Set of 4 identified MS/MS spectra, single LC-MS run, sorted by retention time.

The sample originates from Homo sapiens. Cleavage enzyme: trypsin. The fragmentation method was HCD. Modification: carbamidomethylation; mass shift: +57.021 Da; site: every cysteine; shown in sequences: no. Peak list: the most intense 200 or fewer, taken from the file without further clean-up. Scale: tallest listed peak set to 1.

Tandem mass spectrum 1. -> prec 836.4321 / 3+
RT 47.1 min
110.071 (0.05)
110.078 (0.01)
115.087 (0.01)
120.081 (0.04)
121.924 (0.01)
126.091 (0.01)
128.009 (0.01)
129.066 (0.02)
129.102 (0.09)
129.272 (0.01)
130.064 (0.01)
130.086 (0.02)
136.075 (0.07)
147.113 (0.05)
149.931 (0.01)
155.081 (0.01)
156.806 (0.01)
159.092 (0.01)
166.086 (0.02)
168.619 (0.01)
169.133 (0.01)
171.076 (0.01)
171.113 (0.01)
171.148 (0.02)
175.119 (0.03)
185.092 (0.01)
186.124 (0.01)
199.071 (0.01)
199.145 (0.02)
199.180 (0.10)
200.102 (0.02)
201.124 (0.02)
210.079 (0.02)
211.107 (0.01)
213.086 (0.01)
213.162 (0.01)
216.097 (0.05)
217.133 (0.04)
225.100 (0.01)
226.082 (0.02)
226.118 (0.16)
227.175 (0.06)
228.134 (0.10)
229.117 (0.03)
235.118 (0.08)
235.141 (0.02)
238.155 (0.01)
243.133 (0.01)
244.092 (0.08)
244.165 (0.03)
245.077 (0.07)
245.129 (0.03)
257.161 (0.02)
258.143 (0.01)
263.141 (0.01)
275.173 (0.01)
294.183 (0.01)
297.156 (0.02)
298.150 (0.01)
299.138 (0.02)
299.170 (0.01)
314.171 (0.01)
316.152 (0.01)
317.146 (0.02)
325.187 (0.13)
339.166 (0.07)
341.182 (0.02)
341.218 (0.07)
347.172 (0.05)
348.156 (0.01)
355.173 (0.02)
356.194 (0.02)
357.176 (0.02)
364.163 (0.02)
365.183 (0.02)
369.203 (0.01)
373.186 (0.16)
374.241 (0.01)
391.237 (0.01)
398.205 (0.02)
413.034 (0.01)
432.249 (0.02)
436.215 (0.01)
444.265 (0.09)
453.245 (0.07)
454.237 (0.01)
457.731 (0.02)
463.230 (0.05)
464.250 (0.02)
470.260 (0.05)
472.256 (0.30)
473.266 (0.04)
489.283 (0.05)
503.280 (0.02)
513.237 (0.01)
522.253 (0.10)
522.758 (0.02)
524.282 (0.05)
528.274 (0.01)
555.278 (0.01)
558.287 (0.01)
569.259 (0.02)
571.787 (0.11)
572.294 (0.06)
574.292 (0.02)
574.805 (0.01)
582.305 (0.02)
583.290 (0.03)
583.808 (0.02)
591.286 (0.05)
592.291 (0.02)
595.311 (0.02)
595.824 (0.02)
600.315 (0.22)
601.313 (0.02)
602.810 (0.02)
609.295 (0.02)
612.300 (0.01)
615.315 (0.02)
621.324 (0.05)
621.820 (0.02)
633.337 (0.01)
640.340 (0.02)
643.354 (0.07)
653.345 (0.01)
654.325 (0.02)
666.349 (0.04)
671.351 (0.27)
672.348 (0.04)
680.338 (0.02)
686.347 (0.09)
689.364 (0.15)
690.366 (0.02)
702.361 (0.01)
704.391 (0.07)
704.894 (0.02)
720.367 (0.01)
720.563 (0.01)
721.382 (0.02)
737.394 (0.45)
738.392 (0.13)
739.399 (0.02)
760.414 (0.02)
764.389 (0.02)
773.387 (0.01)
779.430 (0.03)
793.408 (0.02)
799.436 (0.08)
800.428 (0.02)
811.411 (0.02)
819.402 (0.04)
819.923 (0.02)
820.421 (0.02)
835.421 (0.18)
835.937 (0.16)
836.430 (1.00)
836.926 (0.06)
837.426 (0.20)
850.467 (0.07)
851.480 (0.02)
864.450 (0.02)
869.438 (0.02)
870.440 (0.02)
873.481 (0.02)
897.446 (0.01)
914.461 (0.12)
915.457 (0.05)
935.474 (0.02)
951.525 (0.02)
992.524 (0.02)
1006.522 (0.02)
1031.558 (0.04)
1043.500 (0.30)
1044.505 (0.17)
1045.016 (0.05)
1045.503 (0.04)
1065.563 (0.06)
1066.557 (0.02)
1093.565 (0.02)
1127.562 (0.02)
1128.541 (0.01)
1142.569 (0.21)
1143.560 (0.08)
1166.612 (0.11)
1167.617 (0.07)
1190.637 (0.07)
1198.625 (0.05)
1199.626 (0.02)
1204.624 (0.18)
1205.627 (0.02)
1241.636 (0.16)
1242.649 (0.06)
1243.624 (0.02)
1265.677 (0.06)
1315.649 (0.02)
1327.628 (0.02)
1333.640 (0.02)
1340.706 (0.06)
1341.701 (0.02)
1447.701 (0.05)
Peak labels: 147.11 -> y1 +K; 275.17 -> y2 +Q; 374.24 -> y3 +V; 503.28 -> y4 +E; 640.34 -> y5 +H; 737.39 -> y6 +P; 369.20 -> y6^2+; 850.47 -> y7 +I; 951.53 -> y8 +T; 1065.56 -> y9 +N; 1166.61 -> y10 +T; 583.81 -> y10^2+; 1265.68 -> y11 +V; 633.34 -> y11^2+; 528.27 -> b4; 615.32 -> b5 +S; 686.35 -> b6 +A; 799.44 -> b7 +I; 914.46 -> b8 +D; 457.73 -> b8^2+; 1043.50 -> b9 +E; 522.25 -> b9^2+; 1142.57 -> b10 +V; 571.79 -> b10^2+; 1241.64 -> b11 +V; 621.32 -> b11^2+; 1340.71 -> b12 +V; 721.38 -> b13^2+ +T; 129.10 -> y1-H2O; 130.09 -> y1-NH3; 257.16 -> y2-H2O; 258.14 -> y2-NH3; 720.37 -> y6-NH3; 524.28 -> y9-H2O^2+; 574.81 -> y10-H2O^2+; 819.92 -> b15-H2O^2+; 299.14 -> internal-TNT-H2O; 317.15 -> internal-TNT; 339.17 -> internal-EVQ-H2O; 357.18 -> internal-EVQ; 364.16 -> internal-PHE; 463.23 -> internal-PHEV; 591.29 -> internal-PHEVQ; 110.07 -> imm(H); 522.76 -> b9^2+ iso1; 592.29 -> internal-PHEVQ iso1; 738.39 -> y6 iso1; 739.40 -> y6 iso2; 820.42 -> b15-H2O^2+ iso1; 915.46 -> b8 iso1; 1044.51 -> b9 iso1; 1045.50 -> b9 iso2; 1167.62 -> y10 iso1; 1242.65 -> b11 iso1; 1341.70 -> b12 iso1
Rank 1: RIEESAIDEVVVTNTIPHEVQK with an M+1 precursor
ID confidence: probable, 90%
Cleavages seen: 18 of 21
Neutral mass: 2506.274 Da (M+1 peak)

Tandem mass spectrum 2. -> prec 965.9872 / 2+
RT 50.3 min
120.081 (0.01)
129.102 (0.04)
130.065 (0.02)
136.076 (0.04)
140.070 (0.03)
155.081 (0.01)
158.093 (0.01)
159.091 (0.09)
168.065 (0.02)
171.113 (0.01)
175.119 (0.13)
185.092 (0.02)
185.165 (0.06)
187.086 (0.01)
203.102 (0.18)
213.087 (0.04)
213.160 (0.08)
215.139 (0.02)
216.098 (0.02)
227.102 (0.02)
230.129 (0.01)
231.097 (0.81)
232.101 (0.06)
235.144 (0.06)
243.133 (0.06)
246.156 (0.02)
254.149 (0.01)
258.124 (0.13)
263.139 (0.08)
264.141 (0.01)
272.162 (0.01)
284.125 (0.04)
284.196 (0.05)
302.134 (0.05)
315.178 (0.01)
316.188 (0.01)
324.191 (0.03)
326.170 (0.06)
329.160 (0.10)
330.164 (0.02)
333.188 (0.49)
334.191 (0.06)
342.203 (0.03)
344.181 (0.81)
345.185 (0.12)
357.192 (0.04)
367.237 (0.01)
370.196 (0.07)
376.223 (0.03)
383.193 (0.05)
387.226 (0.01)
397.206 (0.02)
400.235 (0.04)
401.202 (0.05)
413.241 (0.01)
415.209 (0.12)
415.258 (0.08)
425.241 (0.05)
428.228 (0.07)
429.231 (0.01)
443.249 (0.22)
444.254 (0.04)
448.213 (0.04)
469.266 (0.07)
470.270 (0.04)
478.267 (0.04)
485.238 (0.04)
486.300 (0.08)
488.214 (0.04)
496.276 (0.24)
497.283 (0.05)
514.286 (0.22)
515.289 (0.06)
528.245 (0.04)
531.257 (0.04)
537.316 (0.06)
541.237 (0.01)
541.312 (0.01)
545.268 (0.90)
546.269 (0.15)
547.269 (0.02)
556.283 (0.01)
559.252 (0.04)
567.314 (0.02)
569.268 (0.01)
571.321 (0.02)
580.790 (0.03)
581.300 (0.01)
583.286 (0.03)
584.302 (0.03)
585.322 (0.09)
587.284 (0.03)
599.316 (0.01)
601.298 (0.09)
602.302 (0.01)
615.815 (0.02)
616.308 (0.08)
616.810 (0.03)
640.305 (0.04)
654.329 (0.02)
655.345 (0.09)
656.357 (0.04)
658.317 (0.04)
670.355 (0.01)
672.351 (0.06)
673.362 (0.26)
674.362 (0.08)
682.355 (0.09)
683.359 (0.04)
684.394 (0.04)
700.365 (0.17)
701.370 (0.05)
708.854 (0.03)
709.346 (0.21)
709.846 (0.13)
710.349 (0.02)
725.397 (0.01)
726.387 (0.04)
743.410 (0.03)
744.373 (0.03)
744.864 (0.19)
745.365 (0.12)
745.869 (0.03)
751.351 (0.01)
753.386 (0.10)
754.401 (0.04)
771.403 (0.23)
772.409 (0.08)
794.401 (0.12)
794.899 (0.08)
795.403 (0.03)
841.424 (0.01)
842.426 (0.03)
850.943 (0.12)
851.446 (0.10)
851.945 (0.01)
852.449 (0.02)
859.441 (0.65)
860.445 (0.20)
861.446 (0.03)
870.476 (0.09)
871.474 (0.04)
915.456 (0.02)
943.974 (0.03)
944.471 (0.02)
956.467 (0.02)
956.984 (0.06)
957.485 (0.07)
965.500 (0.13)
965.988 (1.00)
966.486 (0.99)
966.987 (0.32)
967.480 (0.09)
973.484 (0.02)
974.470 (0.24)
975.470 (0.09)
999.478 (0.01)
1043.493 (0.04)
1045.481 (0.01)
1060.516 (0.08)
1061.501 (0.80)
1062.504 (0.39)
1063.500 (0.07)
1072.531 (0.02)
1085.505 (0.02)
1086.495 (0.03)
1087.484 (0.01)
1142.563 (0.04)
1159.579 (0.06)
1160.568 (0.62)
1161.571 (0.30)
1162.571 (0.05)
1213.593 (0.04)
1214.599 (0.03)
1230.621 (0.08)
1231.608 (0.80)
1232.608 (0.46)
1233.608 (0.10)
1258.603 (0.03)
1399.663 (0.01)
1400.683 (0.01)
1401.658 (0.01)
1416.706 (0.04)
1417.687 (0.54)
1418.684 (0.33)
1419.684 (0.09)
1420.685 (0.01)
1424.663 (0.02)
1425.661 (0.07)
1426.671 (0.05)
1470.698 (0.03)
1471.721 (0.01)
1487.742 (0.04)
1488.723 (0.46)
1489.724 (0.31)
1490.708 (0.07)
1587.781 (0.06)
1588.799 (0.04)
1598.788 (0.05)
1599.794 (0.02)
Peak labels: 175.12 -> y1 +R; 246.16 -> y2 +A; 333.19 -> y3 +S; 448.21 -> y4 +D; 545.27 -> y5 +P; 673.36 -> y6 +K; 859.44 -> y7 +W; 974.47 -> y8 +N[+0.9840]; 1061.50 -> y9 +S; 531.26 -> y9^2+; 1160.57 -> y10 +V; 580.79 -> y10^2+; 1231.61 -> y11 +A; 616.31 -> y11^2+; 1417.69 -> y12 +W; 709.35 -> y12^2+; 1488.72 -> y13 +A; 744.86 -> y13^2+; 1587.78 -> y14 +V; 794.40 -> y14^2+; 850.94 -> y15^2+ +L; 915.46 -> y16^2+ +E; 231.10 -> b2 +TE; 344.18 -> b3 +L; 443.25 -> b4 +V; 514.29 -> b5 +A; 700.37 -> b6 +W; 771.40 -> b7 +A; 870.48 -> b8 +V; 1072.53 -> b10 +SN[+0.9840]; 1258.60 -> b11 +W; 1598.79 -> b14 +KPD; 158.09 -> y1-NH3; 315.18 -> y3-H2O; 528.25 -> y5-NH3; 655.35 -> y6-H2O; 841.42 -> y7-H2O; 1043.49 -> y9-H2O; 1142.56 -> y10-H2O; 1213.59 -> y11-H2O; 1399.66 -> y12-H2O; 213.09 -> b2-H2O; 326.17 -> b3-H2O; 425.24 -> b4-H2O; 496.28 -> b5-H2O; 682.36 -> b6-H2O; 753.39 -> b7-H2O; 203.10 -> a2; 316.19 -> a3; 415.26 -> a4; 743.41 -> a7; 1230.62 -> a11; 956.98 -> precursor-H2O^2+; 965.99 -> precursor^2+; 171.11 -> internal-VA; 185.17 -> internal-LV-CO; 213.16 -> internal-LV; 215.14 -> internal-EL-CO; 230.13 -> internal-AW-CO; 243.13 -> internal-EL; 258.12 -> internal-AW; 284.13 -> internal-VSN[+0.9840]-H2O; 284.20 -> internal-LVA; 302.13 -> internal-VSN[+0.9840]; 324.19 -> internal-ELV-H2O; 329.16 -> internal-AWA; 342.20 -> internal-ELV; 357.19 -> internal-VAW; 413.24 -> internal-ELVA; 428.23 -> internal-VAWA; 488.21 -> internal-VSN[+0.9840]W; 159.09 -> imm(W); 232.10 -> b2 iso1; 330.16 -> internal-AWA iso1; 334.19 -> y3 iso1; 345.19 -> b3 iso1; 429.23 -> internal-VAWA iso1; 444.25 -> b4 iso1; 497.28 -> b5-H2O iso1; 515.29 -> b5 iso1; 546.27 -> y5 iso1; 547.27 -> y5 iso2; 616.81 -> y11^2+ iso1; 674.36 -> y6 iso1; 683.36 -> b6-H2O iso1; 701.37 -> b6 iso1; 709.85 -> y12^2+ iso1; 710.35 -> y12^2+ iso2; 745.37 -> y13^2+ iso1; 745.87 -> y13^2+ iso2; 772.41 -> b7 iso1; 794.90 -> y14^2+ iso1; 795.40 -> y14^2+ iso2; 851.45 -> y15^2+ iso1; 851.95 -> y15^2+ iso2; 852.45 -> y15^2+ iso3; 860.45 -> y7 iso1; 861.45 -> y7 iso2; 871.47 -> b8 iso1; 957.49 -> precursor-H2O^2+ iso1; 966.49 -> precursor^2+ iso1; 966.99 -> precursor^2+ iso2; 975.47 -> y8 iso1; 1062.50 -> y9 iso1; 1063.50 -> y9 iso2; 1161.57 -> y10 iso1; 1162.57 -> y10 iso2; 1214.60 -> y11-H2O iso1; 1232.61 -> y11 iso1; 1233.61 -> y11 iso2; 1418.68 -> y12 iso1; 1419.68 -> y12 iso2; 1420.69 -> y12 iso3; 1489.72 -> y13 iso1; 1599.79 -> b14 iso1
Rank 1: TELVAWAVSN[+0.9840]WKPDSAR
ID confidence: confident, 99%
Cleavages seen: 16 of 16
Neutral mass: 1929.960 Da

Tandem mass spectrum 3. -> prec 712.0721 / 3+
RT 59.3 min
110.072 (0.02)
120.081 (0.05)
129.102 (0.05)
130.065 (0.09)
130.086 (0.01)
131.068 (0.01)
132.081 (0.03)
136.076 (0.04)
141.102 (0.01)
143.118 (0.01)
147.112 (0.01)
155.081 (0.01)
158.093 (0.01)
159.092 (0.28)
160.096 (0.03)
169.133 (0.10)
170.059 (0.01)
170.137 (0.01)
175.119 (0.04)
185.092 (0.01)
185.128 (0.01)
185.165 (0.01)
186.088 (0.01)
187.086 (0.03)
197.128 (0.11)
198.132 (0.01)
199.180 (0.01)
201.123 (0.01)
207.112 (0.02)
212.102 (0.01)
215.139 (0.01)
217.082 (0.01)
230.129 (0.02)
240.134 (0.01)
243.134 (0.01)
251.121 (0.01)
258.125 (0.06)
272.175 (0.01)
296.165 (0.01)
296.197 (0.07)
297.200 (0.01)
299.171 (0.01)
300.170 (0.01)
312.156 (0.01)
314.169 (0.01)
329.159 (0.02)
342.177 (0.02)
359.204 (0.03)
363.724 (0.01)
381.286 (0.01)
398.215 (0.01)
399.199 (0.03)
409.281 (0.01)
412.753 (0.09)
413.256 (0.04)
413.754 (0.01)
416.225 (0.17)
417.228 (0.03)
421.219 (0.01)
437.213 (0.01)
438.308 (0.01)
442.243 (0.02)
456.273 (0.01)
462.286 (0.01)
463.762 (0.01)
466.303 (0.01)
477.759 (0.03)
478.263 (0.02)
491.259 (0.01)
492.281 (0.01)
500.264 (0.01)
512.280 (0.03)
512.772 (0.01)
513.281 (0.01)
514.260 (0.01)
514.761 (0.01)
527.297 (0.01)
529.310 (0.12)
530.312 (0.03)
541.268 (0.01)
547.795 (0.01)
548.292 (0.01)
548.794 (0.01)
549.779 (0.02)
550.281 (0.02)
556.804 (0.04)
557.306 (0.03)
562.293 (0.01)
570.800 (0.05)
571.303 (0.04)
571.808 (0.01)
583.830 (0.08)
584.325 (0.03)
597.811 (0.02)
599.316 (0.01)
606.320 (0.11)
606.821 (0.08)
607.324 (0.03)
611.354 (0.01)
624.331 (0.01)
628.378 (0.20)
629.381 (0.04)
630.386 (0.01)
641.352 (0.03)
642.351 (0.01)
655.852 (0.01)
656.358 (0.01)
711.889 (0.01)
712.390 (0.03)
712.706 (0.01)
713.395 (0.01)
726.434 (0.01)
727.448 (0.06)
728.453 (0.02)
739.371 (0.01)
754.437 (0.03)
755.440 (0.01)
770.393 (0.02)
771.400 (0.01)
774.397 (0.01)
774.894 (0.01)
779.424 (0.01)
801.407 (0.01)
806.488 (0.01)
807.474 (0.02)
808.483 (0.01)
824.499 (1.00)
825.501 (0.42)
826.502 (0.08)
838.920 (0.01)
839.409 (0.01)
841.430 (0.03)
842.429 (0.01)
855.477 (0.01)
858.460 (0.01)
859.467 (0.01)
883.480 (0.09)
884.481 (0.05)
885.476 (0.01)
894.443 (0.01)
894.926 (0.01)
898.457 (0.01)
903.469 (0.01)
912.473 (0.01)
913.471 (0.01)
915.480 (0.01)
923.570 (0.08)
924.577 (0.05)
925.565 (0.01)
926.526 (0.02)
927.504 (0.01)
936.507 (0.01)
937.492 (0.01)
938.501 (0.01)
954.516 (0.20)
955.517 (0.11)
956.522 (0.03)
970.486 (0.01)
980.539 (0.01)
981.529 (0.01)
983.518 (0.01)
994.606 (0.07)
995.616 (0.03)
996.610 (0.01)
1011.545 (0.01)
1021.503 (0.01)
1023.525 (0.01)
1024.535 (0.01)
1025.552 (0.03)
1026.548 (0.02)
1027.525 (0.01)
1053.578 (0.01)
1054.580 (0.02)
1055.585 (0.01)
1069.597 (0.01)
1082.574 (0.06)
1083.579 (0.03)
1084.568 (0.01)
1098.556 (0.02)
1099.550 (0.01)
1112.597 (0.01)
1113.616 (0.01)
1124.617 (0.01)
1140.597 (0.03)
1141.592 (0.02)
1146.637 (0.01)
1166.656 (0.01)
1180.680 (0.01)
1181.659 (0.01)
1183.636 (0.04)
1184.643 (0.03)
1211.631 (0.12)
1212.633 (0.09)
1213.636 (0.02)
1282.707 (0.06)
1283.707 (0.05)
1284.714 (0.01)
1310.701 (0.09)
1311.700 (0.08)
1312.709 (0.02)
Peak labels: 175.12 -> y1 +R; 359.20 -> y3 +PS; 416.23 -> y4 +G; 529.31 -> y5 +L; 628.38 -> y6 +V; 727.45 -> y7 +V; 824.50 -> y8 +P; 412.75 -> y8^2+; 923.57 -> y9 +V; 462.29 -> y9^2+; 994.61 -> y10 +A; 1180.68 -> y11 +W; 300.17 -> b2 +LW; 456.27 -> b3 +R; 641.35 -> b5 +NA; 754.44 -> b6 +L; 883.48 -> b7 +E; 442.24 -> b7^2+; 954.52 -> b8 +A; 477.76 -> b8^2+; 1140.60 -> b9 +W; 570.80 -> b9^2+; 1211.63 -> b10 +A; 606.32 -> b10^2+; 1310.70 -> b11 +V; 655.85 -> b11^2+; 980.54 -> b18^2+; 158.09 -> y1-NH3; 342.18 -> y3-NH3; 398.22 -> y4-H2O; 399.20 -> y4-NH3; 512.28 -> y5-NH3; 611.35 -> y6-NH3; 806.49 -> y8-H2O; 807.47 -> y8-NH3; 624.33 -> b5-NH3; 936.51 -> b8-H2O; 937.49 -> b8-NH3; 562.29 -> b9-NH3^2+; 597.81 -> b10-NH3^2+; 272.18 -> a2; 926.53 -> a8; 1112.60 -> a9; 1183.64 -> a10; 1282.71 -> a11; 155.08 -> internal-GP; 169.13 -> internal-VP-CO; 185.09 -> internal-PS; 185.13 -> internal-AL; 186.09 -> internal-NA; 197.13 -> internal-VP; 215.14 -> internal-LE-CO; 230.13 -> internal-AW-CO; 243.13 -> internal-LE; 258.13 -> internal-AW; 296.20 -> internal-VPV; 299.17 -> internal-NAL; 314.17 -> internal-ALE; 329.16 -> internal-AWA; 409.28 -> internal-PVVL; 466.30 -> internal-PVVLG; 159.09 -> imm(W); 160.10 -> imm(W) iso1; 170.14 -> internal-VP-CO iso1; 198.13 -> internal-VP iso1; 297.20 -> internal-VPV iso1; 413.26 -> y8^2+ iso1; 413.75 -> y8^2+ iso2; 417.23 -> y4 iso1; 478.26 -> b8^2+ iso1; 513.28 -> y5-NH3 iso1; 530.31 -> y5 iso1; 571.30 -> b9^2+ iso1; 571.81 -> b9^2+ iso2; 606.82 -> b10^2+ iso1; 607.32 -> b10^2+ iso2; 629.38 -> y6 iso1; 630.39 -> y6 iso2; 642.35 -> b5 iso1; 656.36 -> b11^2+ iso1; 728.45 -> y7 iso1; 755.44 -> b6 iso1; 808.48 -> y8-NH3 iso1; 825.50 -> y8 iso1; 826.50 -> y8 iso2; 884.48 -> b7 iso1; 924.58 -> y9 iso1; 938.50 -> b8-NH3 iso1; 955.52 -> b8 iso1; 956.52 -> b8 iso2; 995.62 -> y10 iso1; 1141.59 -> b9 iso1; 1184.64 -> a10 iso1; 1212.63 -> b10 iso1; 1213.64 -> b10 iso2; 1283.71 -> a11 iso1; 1284.71 -> a11 iso2; 1311.70 -> b11 iso1; 1312.71 -> b11 iso2
Rank 1: LWRNALEAWAVPVVLGPSR
ID confidence: confident, 99%
Cleavages seen: 15 of 18
Neutral mass: 2133.194 Da

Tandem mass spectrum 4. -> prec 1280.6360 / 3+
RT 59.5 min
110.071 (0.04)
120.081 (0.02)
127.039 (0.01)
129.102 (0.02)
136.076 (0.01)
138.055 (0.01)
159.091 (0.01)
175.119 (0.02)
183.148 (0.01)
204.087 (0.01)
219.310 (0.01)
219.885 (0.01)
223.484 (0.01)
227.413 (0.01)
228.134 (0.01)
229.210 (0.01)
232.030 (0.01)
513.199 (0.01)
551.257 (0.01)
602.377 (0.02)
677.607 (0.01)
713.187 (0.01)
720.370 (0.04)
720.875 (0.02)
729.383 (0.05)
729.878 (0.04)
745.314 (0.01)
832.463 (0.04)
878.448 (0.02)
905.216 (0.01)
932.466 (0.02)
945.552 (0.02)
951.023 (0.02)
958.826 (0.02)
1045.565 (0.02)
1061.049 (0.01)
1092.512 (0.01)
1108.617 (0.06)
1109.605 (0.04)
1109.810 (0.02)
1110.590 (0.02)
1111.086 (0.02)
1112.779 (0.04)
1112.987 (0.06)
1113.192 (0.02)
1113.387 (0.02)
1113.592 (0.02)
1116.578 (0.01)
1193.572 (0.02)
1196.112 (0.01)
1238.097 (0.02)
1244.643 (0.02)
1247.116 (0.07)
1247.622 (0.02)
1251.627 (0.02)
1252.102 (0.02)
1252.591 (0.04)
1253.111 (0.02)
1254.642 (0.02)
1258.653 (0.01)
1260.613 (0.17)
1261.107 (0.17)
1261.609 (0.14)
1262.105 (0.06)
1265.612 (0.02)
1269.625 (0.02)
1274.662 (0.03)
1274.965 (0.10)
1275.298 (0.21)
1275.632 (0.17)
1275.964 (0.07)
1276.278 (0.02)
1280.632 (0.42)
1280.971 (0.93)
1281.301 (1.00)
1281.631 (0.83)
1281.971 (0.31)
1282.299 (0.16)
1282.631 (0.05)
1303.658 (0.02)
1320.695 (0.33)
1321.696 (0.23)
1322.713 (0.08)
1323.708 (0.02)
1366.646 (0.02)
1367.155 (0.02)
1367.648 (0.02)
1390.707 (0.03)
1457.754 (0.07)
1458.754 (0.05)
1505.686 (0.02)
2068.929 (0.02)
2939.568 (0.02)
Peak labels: 175.12 -> y1 +R; 602.38 -> y4 +KLW; 832.46 -> y6 +TE; 945.55 -> y7 +I; 1108.62 -> y8 +Y; 1320.70 -> y10 +PD; 1457.75 -> y11 +H; 729.38 -> y11^2+; 1116.58 -> y18^2+; 1260.61 -> b21^2+; 1366.65 -> b23^2+ +PD; 1303.66 -> y10-NH3; 720.37 -> y11-H2O^2+; 1252.10 -> b21-NH3^2+; 1274.97 -> precursor-NH3^3+; 1280.63 -> precursor^3+; 110.07 -> imm(H); 120.08 -> imm(F); 136.08 -> imm(Y); 159.09 -> imm(W); 720.88 -> y11-H2O^2+ iso1; 729.88 -> y11^2+ iso1; 1261.11 -> b21^2+ iso1; 1261.61 -> b21^2+ iso2; 1262.11 -> b21^2+ iso3; 1275.30 -> precursor-NH3^3+ iso1; 1275.63 -> precursor-NH3^3+ iso2; 1275.96 -> precursor-NH3^3+ iso3; 1280.97 -> precursor^3+ iso1; 1281.30 -> precursor^3+ iso2; 1281.63 -> precursor^3+ iso3; 1321.70 -> y10 iso1; 1367.16 -> b23^2+ iso1; 1367.65 -> b23^2+ iso2; 1458.75 -> y11 iso1
Rank 1: GTMMETLSRYKFYLAFENSLHPDYITEKLWR
ID confidence: probable, 90%
Cleavages seen: 8 of 30
Neutral mass: 3838.886 Da